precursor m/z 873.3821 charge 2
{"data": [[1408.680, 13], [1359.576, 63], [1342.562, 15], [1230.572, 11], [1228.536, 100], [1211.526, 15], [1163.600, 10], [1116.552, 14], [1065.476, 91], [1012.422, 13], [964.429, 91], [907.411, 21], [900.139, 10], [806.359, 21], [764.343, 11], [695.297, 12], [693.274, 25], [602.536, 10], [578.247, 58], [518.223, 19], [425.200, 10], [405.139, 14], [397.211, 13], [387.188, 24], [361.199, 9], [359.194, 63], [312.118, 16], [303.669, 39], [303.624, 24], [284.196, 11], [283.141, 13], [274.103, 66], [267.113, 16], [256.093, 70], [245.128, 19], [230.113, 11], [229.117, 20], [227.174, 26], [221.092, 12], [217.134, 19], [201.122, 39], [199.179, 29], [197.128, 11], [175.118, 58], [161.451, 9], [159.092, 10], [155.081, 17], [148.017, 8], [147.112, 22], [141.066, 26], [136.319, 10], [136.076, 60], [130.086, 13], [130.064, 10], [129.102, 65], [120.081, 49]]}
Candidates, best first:
  GTDIMYTGTLD(+57.02)C(+57.02)WR, probability 0.60
  other, probability 0.40
Observed mass: 1744.750 Da
Assigned peaks: 1228.536 -> y9 | 1065.476 -> y8 | 964.429 -> y7 | 256.093 -> b3-H2O | 274.103 -> b3 | 359.194 -> a4 | 1359.576 -> y10 | 136.076 -> immonium Y | 175.118 -> y1 | 201.122 -> int DI-CO | 141.066 -> b2-H2O | 693.274 -> y4 | 387.188 -> b4 | 806.359 -> y5 | 907.411 -> y6 | 229.117 -> int DI | 518.223 -> b5 | 1342.562 -> y10-NH3 | 1211.526 -> y9-NH3 | 159.092 -> immonium W | 361.199 -> y2

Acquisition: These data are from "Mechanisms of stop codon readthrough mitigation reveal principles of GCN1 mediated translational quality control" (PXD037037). Species listed for the study: Caenorhabditis elegans and Homo sapiens. Digestion enzyme: trypsin. MS/MS on Q Exactive HF, fragmentation by HCD.